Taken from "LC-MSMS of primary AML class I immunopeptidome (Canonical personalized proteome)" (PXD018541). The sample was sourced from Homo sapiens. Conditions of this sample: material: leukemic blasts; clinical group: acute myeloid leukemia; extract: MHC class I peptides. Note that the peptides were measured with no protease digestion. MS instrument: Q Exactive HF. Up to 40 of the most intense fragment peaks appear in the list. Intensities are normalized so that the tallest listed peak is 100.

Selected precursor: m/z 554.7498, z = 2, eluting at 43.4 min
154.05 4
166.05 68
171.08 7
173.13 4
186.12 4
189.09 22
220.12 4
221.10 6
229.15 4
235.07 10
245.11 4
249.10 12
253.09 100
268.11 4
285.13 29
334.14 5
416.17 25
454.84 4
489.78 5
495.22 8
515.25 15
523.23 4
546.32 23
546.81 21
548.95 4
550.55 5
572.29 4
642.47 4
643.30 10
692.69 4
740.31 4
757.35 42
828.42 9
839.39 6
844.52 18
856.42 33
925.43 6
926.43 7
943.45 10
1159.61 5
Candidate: FHMVQNVSM(+15.99) [99%]
PTMs: oxidation on M9
Calculated mass: 1107.4841 Da
Bonds covered: 7 of 8
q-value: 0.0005
Protein match: Plexin-D1 (PLXND1, Q9Y4D7)
Species: Homo sapiens
Order not fixed by the main ion series: F1-H2
What each peak is:
y1	166.05
y2-CH4SO	189.09
y2-H2O	235.07
y2	253.09
b2	285.13
y3-H2O	334.14
b3	416.17
b4	515.25
b5	643.30
b6-NH3	740.31
b6	757.35
a7	828.42
b7-NH3	839.39
b7	856.42
b8-H2O	925.43
b8-NH3	926.43
b8	943.45